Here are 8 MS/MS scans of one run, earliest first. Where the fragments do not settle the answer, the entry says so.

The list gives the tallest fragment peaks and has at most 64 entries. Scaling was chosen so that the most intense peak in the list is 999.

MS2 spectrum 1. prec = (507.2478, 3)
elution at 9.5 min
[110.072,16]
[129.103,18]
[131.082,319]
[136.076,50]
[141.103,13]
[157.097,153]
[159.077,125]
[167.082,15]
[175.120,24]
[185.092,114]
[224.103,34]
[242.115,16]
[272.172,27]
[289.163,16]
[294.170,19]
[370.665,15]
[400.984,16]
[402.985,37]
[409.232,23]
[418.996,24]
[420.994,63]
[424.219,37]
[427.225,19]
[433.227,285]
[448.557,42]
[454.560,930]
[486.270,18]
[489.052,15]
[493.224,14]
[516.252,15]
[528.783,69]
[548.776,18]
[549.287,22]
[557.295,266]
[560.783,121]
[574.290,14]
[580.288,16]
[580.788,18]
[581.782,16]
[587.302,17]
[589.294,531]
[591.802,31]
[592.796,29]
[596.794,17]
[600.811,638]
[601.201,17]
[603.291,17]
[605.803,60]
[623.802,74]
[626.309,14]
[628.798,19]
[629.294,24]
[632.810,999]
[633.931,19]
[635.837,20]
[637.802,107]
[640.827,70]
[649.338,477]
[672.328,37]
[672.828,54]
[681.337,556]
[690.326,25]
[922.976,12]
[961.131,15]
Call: SAPSGPVR(me)SSSGM(ox)GGR (moderate, 80%)
Measured neutral mass: 1518.722 Da
What each peak is:
  175.120 y1
  289.163 y3
  493.224 y5
  560.783 y11^2+
  589.294 y12^2+
  632.810 y13^2+
  681.337 y14^2+
  454.560 y14^3+
  159.077 b2
  516.252 y6-CH4SO
  603.291 y7-CH4SO
  528.783 y11-CH4SO^2+
  557.295 y12-CH4SO^2+
  580.288 y12-H2O^2+
  600.811 y13-CH4SO^2+
  623.802 y13-H2O^2+
  649.338 y14-CH4SO^2+
  672.328 y14-H2O^2+
  672.828 y14-NH3^2+
  131.082 a2
  157.097 int PS-CO
  167.082 int PS-H2O
  185.092 int PS
  224.103 int PSG-H2O
  242.115 int PSG
  580.788 y12-H2O^2+ isotope

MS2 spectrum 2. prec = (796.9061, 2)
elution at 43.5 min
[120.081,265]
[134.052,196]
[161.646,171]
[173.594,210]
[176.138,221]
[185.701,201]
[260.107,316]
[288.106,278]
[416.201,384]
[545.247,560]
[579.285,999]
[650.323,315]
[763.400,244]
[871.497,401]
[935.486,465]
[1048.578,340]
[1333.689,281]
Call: (fo)-MQKEITALAPSTM(ox)K (moderate, 80%) or MQK(fo)EITALAPSTM(ox)K (very weak, 10%)
Localization is not certain.
Measured neutral mass: 1591.798 Da
What each peak is for the leading candidate:
  579.285 y5
  650.323 y6
  763.400 y7
  935.486 y9
  1048.578 y10
  288.106 b2
  416.201 b3
  545.247 b4
  871.497 y9-CH4SO
  260.107 a2

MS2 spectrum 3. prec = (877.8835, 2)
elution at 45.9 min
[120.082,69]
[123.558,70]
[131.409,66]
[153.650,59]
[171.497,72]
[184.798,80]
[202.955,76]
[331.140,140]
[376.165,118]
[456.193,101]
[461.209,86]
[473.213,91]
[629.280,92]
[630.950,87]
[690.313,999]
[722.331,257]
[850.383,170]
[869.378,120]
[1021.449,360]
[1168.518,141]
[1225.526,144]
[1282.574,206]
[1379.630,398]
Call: FGGNPGGFGNQGGFGNS(fo)R (very weak, 35%)
Measured neutral mass: 1753.752 Da
What each peak is:
  461.209 y4
  722.331 y7
  850.383 y8
  1021.449 y10
  1168.518 y11
  1225.526 y12
  1282.574 y13
  1379.630 y14
  690.313 y14^2+
  376.165 b4
  473.213 b5
  456.193 b5-NH3
  869.378 precursor-NH3^2+
  120.082 Imm-F

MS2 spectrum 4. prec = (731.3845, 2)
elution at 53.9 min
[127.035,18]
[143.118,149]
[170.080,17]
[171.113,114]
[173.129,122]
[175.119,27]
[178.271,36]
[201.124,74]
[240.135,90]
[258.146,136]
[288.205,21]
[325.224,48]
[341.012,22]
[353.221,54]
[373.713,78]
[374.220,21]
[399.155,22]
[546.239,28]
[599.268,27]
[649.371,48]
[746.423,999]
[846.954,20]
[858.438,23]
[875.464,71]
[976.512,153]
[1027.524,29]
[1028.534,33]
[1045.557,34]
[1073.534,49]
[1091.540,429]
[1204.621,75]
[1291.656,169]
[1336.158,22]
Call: AVSIS(fo)TEPPTYLR (strong, 90%)
Mods: formylation on S5
Precursor mass error: +2.3 ppm
Backbone bonds with an ion: 9 of 12
Organism: Homo sapiens
Measured neutral mass: 1460.754 Da
What each peak is:
  175.119 y1
  288.205 y2
  649.371 y5
  746.423 y6
  373.713 y6^2+
  875.464 y7
  976.512 y8
  1091.540 y9
  1204.621 y10
  1291.656 y11
  171.113 b2
  258.146 b3
  858.438 y7-NH3
  1073.534 y9-H2O
  240.135 b3-H2O
  353.221 b4-H2O
  143.118 a2
  173.129 int SI-CO
  201.124 int SI

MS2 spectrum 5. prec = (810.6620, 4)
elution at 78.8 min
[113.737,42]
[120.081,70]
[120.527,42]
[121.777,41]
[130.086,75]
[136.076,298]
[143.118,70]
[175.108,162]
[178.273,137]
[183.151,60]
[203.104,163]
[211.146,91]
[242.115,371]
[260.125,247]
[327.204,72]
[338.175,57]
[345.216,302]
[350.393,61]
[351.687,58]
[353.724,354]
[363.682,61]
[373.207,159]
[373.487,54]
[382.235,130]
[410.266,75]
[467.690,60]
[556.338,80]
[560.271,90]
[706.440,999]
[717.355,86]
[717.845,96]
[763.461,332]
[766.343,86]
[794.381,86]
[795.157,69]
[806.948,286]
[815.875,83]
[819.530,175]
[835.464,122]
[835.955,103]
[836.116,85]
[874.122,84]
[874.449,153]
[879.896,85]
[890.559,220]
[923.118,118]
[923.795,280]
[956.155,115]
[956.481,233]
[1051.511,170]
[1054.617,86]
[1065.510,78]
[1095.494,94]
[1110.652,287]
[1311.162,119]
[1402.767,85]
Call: TTGIVM(ox)DS(fo)GDGVTHIVPIYEGYALPHAILR (very weak, 25%) or TTGIVM(ox)DSGDGVT(fo)HIVPIYEGYALPHAILR (very weak, 10%)
Localization is not certain.
Measured neutral mass: 3238.619 Da
What each peak is for the leading candidate:
  706.440 y6
  353.724 y6^2+
  819.530 y7
  410.266 y7^2+
  890.559 y8
  1110.652 y10
  1402.767 y12
  806.948 y14^2+
  836.116 y23^3+
  1311.162 y24^2+
  874.449 y24^3+
  956.481 y26^3+
  203.104 b2
  260.125 b3
  373.207 b4
  1065.510 b20^2+
  242.115 b3-H2O
  175.108 a2
  345.216 a4
  183.151 int PI-CO
  211.146 int PI
  560.271 int PIYEG
  136.076 Imm-Y

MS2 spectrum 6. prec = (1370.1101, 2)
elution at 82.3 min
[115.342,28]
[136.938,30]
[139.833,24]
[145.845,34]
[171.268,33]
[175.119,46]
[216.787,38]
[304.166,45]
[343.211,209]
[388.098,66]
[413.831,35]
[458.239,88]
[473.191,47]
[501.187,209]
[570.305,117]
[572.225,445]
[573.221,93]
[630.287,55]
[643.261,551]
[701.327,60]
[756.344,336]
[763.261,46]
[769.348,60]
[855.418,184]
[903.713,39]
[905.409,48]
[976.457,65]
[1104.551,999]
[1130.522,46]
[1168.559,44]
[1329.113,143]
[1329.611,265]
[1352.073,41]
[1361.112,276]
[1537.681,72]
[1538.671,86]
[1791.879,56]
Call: DDDIAALVVDN(deam)GSGMC(cam)KAGFAGDDAPR with an M+1 precursor (moderate, 70%) or DDDIAALVVDNGSGMC(cam)KAGFAGDDAPR with an M+2 precursor (very weak, 20%)
The 1 Da shift has two readings: isotope or deamidation.
Organism: Homo sapiens
Measured neutral mass: 2738.206 Da (M+1 peak)
What each peak is for the leading candidate:
  175.119 y1
  343.211 y3
  458.239 y4
  630.287 y6
  701.327 y7
  905.409 y9
  976.457 y10
  1104.551 y11
  1361.112 precursor-NH3^2+

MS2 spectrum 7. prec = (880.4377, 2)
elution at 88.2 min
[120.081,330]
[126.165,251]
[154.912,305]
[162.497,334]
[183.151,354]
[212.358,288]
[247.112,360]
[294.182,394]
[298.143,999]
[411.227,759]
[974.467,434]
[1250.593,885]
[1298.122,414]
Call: (fo)-TPALVFEHVNNTDFK (very weak, 35%)
Measured neutral mass: 1758.861 Da
What each peak is:
  294.182 y2
  974.467 y8
  298.143 b3
  411.227 b4
  1250.593 b11
  120.081 Imm-F

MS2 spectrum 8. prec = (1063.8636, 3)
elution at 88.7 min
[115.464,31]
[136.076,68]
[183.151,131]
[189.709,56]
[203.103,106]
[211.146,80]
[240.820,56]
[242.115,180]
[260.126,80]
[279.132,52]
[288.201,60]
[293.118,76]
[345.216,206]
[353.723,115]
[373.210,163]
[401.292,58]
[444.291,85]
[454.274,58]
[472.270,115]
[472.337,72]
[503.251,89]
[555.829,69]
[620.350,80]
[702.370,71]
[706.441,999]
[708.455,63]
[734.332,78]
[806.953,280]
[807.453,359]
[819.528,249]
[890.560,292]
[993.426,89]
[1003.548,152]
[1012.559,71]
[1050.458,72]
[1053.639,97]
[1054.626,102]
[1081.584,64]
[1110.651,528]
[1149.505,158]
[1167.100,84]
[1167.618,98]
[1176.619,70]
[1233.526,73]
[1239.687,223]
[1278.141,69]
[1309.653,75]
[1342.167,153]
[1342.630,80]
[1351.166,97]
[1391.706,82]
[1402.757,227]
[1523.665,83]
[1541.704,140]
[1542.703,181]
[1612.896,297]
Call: TTGIVM(ox)DSGDGFTHTVPIYEGNALPHATLR with an M+3 precursor (moderate, 70%)
Measured neutral mass: 3188.569 Da (M+3 peak)
What each peak is:
  288.201 y2
  203.103 b2
  260.126 b3
  373.210 b4
  472.270 b5
  734.332 b7
  993.426 b10
  1050.458 b11
  242.115 b3-H2O
  454.274 b5-H2O
  345.216 a4
  136.076 Imm-Y

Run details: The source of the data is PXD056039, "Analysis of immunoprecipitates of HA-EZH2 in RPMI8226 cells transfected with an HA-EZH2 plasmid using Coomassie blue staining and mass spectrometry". Species: Homo sapiens. Anti-HA immunoprecipitation from HA-EZH2-transfected RPMI8226 cells; SDS-PAGE, Coomassie-stained bands excised, reduced/alkylated, trypsin digested; nano-LC-MS/MS on LTQ Orbitrap with 1100 HPLC. Conditions of this sample: strain: RPMI8226; material: myeloma cell line immunoprecipitate; genotype: transfected with HA-EZH2 plasmid; treatment: anti-HA immunoprecipitation (bait HA-EZH2); extract: anti-HA immunoprecipitate, SDS-PAGE gel band, trypsin digest. The sample was digested using trypsin. Setup: LTQ Orbitrap, HCD.